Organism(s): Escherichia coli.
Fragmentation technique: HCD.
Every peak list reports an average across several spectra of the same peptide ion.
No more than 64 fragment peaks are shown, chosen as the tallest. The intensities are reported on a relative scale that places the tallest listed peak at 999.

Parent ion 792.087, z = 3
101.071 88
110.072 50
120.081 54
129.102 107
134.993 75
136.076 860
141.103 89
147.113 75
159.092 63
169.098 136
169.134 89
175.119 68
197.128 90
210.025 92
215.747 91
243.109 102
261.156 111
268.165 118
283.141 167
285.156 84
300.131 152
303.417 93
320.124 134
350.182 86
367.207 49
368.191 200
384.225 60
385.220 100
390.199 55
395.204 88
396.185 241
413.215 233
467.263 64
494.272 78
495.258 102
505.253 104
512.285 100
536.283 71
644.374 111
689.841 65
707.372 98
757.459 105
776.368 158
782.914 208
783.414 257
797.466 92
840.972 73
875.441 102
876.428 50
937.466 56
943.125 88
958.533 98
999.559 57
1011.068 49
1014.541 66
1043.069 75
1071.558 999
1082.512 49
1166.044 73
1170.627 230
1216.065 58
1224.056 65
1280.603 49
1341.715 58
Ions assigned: y1 at 175.119, y6 at 644.374, y7 at 757.459, y14 2+ at 797.466, y18 2+ at 999.559, y19 2+ at 1043.069, y3-H2O at 385.220, y19-CH4SO 2+ at 1011.068, Q immonium at 101.071
Candidate sequences: {"AAM(ox)SGM(ox)LSPELKQQIIGLAEVR": 0.90}
Mods: oxidation on M3 and oxidation on M6 | Elemental formula: C101H176N28O33S2 | Theoretical neutral mass: 2373.2396 Da | Taxon: Escherichia coli | Stretches of unproven order: A1-M3, G5-S8, P9-I15, G17-V21